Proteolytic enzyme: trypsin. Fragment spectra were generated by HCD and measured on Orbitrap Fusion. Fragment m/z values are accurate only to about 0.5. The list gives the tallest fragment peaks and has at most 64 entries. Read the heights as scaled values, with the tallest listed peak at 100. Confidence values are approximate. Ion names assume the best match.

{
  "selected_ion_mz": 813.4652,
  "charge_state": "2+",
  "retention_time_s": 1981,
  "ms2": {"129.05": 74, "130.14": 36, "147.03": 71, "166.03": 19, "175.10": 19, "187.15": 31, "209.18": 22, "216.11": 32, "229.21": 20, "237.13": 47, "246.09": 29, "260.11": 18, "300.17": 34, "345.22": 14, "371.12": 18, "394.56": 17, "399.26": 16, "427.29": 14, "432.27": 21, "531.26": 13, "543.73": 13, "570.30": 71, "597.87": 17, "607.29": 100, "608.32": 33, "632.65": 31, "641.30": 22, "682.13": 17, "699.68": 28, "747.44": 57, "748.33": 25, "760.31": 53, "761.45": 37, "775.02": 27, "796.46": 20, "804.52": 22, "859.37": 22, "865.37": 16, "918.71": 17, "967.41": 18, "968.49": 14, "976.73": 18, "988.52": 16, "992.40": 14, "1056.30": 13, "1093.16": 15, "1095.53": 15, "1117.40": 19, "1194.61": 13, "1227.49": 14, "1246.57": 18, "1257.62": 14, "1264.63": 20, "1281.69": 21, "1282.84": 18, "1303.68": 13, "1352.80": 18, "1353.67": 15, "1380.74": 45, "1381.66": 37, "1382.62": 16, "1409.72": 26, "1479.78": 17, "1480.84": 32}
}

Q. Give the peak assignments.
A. 147.03 -> y(1), 246.09 -> y(2), 345.22 -> y(3), 432.27 -> y(4), 531.26 -> y(5), 1227.49 -> y(11), 699.68 -> y(13)^2+, 300.17 -> b(3), 399.26 -> b(4), 967.41 -> b(9), 1095.53 -> b(10), 1194.61 -> b(11), 597.87 -> b(11)^2+, 1281.69 -> b(12), 1380.74 -> b(13), 1479.78 -> b(14), 129.05 -> y(1)-H2O, 1264.63 -> b(12)-NH3, 371.12 -> a(4), 229.21 -> b(2) or y(2)-NH3, 641.30 -> y(6)-H2O or b(12)^2+, 804.52 -> parent-H2O^2+, 968.49 -> b(9) isotope, 1282.84 -> b(12) isotope, 1381.66 -> b(13) isotope

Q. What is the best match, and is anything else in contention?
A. {"VEAVVTRPDQVSVVK": "very high, 99%"}

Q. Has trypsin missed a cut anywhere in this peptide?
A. The peptide contains none.

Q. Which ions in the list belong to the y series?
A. y1, y2, y3, y4, y5, y11 and y13.

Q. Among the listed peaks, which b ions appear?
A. b3, b4, b9, b10, b11, b12, b13 and b14.

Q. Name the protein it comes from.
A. DNA polymerase alpha catalytic subunit (pola1, Q9DE46), residues 516 to 530 (other genes whose proteins hold it: 6).